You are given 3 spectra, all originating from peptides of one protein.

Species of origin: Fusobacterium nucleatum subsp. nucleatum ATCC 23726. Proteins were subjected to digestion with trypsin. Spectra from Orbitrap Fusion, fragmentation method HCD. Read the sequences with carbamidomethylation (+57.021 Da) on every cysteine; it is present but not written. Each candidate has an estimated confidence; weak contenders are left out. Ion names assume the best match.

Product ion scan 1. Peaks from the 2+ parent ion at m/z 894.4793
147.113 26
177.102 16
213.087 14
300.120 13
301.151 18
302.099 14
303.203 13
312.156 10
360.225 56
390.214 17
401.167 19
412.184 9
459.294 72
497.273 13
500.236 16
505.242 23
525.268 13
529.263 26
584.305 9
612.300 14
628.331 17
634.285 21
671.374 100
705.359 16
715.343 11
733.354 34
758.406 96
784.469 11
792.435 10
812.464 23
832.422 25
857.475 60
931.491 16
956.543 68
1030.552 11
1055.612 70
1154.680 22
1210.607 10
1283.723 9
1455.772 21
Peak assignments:
147.113: y1
303.203: y3
360.225: y4
459.294: y5
671.374: y7
758.406: y8
857.475: y9
956.543: y10
1055.612: y11
1154.680: y12
1283.723: y13
1455.772: y15
792.435: y16^2
390.214: b4
505.242: b5
634.285: b6
733.354: b7
832.422: b8
931.491: b9
1030.552: b10
715.343: b7-H2O
177.102: a2
705.359: a7
213.087: PD internal
300.120: SPD internal
301.151: KGD internal
302.099: GDE internal
312.156: PDV internal
401.167: GDEV internal
525.268: PDVGGV internal
Candidates, best first:
- GFKGDEVVVVSPDVGGVK - firm

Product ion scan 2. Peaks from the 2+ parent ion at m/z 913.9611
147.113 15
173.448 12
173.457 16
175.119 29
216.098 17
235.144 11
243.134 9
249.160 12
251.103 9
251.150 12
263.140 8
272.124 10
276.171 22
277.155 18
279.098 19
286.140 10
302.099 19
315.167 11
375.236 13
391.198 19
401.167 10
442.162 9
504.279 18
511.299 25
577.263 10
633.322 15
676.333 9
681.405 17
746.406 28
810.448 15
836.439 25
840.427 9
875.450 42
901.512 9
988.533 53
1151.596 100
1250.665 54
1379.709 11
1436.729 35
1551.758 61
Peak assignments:
175.119: y1
375.236: y3
504.279: y4
633.322: y5
746.406: y6
875.450: y7
988.533: y8
1151.596: y9
1250.665: y10
1379.709: y11
1436.729: y12
1551.758: y13
840.427: y14^2
276.171: b2
391.198: b3
577.263: b5
676.333: b6
235.144: VY-CO internal
243.134: IE internal
249.160: YI-CO internal
263.140: VY internal
277.155: YI internal
286.140: GEV internal
302.099: DGE internal
401.167: DGEV internal
Candidates, best first:
- FKDGEVYIEIEETVR - firm

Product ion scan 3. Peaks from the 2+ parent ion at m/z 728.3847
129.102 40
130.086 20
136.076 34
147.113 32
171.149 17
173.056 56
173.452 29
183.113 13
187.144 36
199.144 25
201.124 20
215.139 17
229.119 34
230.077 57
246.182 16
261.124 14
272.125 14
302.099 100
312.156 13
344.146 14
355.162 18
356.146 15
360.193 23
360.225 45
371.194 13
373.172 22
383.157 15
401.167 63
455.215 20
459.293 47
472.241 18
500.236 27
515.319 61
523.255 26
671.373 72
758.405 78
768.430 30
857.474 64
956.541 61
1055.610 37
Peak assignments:
147.113: y1
246.182: y2
360.225: y4
459.293: y5
671.373: y7
758.405: y8
857.474: y9
956.541: y10
1055.610: y11
173.056: b2
302.099: b3
401.167: b4
500.236: b5
129.102: y1-H2O
130.086: y1-NH3
371.194: y8-NH3^2
383.157: b4-H2O
373.172: a4
472.241: a5
171.149: VV-CO internal
199.144: VV internal
201.124: EV-CO internal
229.119: EV internal
272.125: DVG internal
312.156: PDV internal
344.146: DEV internal
Candidates, best first:
- GDEVVVVSPDVGGVK - good

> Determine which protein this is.
Ribose-phosphate pyrophosphokinase (prs, Q8RHM2).

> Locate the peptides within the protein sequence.
FKDGEVYIEIEETVR (38-52), GFKGDEVVVVSPDVGGVK (162-179), GDEVVVVSPDVGGVK (165-179).

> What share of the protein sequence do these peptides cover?
Residues covered: 33; residues in the protein: 316; coverage: 10%.